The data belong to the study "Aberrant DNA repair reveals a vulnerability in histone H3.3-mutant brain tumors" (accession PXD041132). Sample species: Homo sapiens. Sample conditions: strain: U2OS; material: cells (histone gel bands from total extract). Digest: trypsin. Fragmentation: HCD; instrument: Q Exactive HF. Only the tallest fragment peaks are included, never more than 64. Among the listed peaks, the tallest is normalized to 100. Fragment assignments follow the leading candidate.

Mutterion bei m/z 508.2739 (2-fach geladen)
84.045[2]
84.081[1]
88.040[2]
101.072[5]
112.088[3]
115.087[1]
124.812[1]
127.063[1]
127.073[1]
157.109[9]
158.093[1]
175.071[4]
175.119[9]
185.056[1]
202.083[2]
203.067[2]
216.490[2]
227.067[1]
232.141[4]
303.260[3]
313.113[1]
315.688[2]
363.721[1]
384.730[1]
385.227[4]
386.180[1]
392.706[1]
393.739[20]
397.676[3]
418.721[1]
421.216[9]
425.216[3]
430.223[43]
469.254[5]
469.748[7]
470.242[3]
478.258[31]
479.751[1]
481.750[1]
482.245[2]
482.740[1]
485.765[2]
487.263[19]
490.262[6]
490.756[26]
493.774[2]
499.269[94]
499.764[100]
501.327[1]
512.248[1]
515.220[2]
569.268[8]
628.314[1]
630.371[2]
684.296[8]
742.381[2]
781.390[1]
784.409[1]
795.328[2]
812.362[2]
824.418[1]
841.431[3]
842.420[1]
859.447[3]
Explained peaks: y1 +R = 175.12, y2 +G = 232.14, y4 +LR = 501.33, y5 +E = 630.37, y5++ = 315.69, y6++ +R = 393.74, b3 +NDR = 386.18, b4 +E = 515.22, b6 +LR = 784.41, b6++ = 392.71, b7 +G = 841.43, b7++ = 421.22, y1-H2O = 157.11, y1-NH3 = 158.09, y6-H2O++ = 384.73, y6-NH3++ = 385.23, a2 = 202.08, prec-H2O++ = 499.27, prec-NH3++ = 499.76, Imm-E-H2O = 84.05, Imm-D = 88.04, Imm-R-NH3 = 112.09
What it could be:
* NDRELRGR (0.98)
Formula: C39H70N18O14 | Monoisotopic mass: 1014.5319 Da | Error: +1.3 ppm | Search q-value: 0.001 | Source protein: U6 snRNA-associated Sm-like protein LSm3 (LSM3, P62310)